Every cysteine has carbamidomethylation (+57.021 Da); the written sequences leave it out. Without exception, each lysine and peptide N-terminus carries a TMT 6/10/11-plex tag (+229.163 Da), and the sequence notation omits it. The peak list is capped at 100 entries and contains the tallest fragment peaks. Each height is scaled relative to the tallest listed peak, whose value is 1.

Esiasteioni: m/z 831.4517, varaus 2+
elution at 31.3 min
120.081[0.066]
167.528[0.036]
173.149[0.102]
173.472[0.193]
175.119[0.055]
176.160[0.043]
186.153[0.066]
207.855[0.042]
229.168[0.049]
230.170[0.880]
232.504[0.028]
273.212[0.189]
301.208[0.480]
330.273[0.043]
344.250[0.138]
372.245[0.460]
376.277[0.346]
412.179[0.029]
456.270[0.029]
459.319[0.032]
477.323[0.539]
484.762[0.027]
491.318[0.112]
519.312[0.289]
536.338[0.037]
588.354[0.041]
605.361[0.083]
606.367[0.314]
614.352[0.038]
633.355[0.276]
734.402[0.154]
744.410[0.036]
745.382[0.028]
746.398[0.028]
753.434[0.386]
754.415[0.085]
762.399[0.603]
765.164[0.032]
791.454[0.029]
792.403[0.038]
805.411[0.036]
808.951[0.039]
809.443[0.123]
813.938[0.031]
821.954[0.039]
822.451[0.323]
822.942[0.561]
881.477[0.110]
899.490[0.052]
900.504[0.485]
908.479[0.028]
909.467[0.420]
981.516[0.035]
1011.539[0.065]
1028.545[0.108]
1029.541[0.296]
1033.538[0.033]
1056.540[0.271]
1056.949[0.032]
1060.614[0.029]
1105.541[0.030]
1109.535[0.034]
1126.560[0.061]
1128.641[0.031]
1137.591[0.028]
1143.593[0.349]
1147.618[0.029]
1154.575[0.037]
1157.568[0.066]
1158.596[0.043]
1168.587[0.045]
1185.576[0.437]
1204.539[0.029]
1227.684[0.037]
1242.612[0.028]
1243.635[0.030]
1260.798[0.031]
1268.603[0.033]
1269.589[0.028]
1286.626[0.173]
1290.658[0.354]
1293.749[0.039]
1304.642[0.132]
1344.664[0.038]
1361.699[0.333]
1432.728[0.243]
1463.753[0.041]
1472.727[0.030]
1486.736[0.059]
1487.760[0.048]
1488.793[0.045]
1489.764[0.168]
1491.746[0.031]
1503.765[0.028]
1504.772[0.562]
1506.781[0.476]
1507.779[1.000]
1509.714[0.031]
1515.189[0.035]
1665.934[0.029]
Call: AAFNEFFETK (0.99)
Modified residues: only the fixed ones
Monoisotopic mass: 1660.8867 Da
Precursor mass error: +1.3 ppm
Explained intensity: 66%
Cleavages seen: 9 of 9
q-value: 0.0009
Protein: Alanine--tRNA ligase (CHLRE_02g143200v5, A0A2K3E3Y9)
Location: 229-238
Species: Chlamydomonas reinhardtii
Residues the ladder does not order: none
Peak labels:
120.081: Imm-F
230.170: tag ion
273.212: a1+
301.208: b1+
344.250: a2+
372.245: b2+
376.277: y1+
477.323: y2+
491.318: a3+
519.312: b3+
588.354: y3-H2O+
605.361: a4+
606.367: y3+
633.355: b4+
734.402: a5+
753.434: y4+
762.399: b5+
822.451: precursor-H2O++
822.942: precursor-NH3++
881.477: a6+
900.504: y5+
909.467: b6+
1011.539: y6-H2O+
1028.545: a7+
1029.541: y6+
1056.540: b7+
1126.560: y7-NH3+
1143.593: y7+
1185.576: b8+
1269.589: b9-NH3+
1286.626: b9+
1290.658: y8+
1344.664: y9-NH3+
1361.699: y9+

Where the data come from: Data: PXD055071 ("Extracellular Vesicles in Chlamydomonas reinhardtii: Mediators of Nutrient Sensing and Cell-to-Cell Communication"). Sampled organism(s): Chlamydomonas reinhardtii. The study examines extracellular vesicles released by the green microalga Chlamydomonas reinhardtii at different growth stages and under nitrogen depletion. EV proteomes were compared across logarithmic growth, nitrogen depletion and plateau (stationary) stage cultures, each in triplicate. Protease used: trypsin. Note that the data were acquired on Orbitrap Fusion with HCD fragmentation.